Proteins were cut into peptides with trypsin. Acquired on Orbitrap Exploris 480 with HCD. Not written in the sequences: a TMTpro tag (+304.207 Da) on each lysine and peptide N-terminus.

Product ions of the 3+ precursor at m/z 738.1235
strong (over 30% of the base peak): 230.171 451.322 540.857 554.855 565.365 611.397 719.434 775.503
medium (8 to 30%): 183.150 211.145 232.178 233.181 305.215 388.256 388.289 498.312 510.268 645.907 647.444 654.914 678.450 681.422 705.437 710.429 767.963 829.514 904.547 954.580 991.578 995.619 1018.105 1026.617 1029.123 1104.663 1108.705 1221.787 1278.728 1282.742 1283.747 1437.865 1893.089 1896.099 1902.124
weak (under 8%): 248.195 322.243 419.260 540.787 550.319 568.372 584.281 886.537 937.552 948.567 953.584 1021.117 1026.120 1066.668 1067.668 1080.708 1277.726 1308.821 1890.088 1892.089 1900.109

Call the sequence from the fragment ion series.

The precursor appears at m/z 738.1235 with charge 3+; its neutral mass is 2211.349 Da.

y ions, from the C-terminus, starting at water plus a proton (19.018):
y1 451.322: +432.304 = K(+304.21)
y2 565.365: +114.043 = N
y3 678.450: +113.085 = L/I
y4 775.503: +97.053 = P
y5 904.547: +129.044 = E
y6 991.578: +87.031 = S
y7 1104.663: +113.085 = L/I
Subtract the last y ion from the whole peptide (MH+): 1107.69 = unidentified residues

b ions read from the N-terminal end; the starting point is a proton (1.007):
b1 419.260: +418.253 = N with the terminal +304.21
b? 995.619: +576.359 = unidentified residues
b? 1108.705: +113.086 = L/I
b? 1221.787: +113.082 = L/I
b? 1308.821: +87.034 = S
b? 1437.865: +129.044 = E

These steps get as far as N<gap 576.359>LLSEPLNK, leaving the gaps open. Any L could be I.

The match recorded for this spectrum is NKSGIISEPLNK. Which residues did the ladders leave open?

576.359 = K[TMTpro]SG (calculated 576.356)
Total: 2211.341 Da calculated, 2211.349 Da from the precursor.

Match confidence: 99%
Peak identities: 451.32 = y(1); 565.37 = y(2); 678.45 = y(3); 775.50 = y(4); 388.26 = y(4)(2+); 904.55 = y(5); 991.58 = y(6); 1104.66 = y(7); 419.26 = b(1); 995.62 = b(4); 498.31 = b(4)(2+); 1108.71 = b(5); 554.86 = b(5)(2+); 1221.79 = b(6); 611.40 = b(6)(2+); 1308.82 = b(7); 654.91 = b(7)(2+); 1437.87 = b(8); 719.43 = b(8)(2+); 767.96 = b(9)(2+); 886.54 = y(5)-H2O; 645.91 = b(7)-H2O(2+); 710.43 = b(8)-H2O(2+); 1080.71 = a(5); 183.15 = internal PL-CO; 211.15 = internal PL; 305.22 = whole tag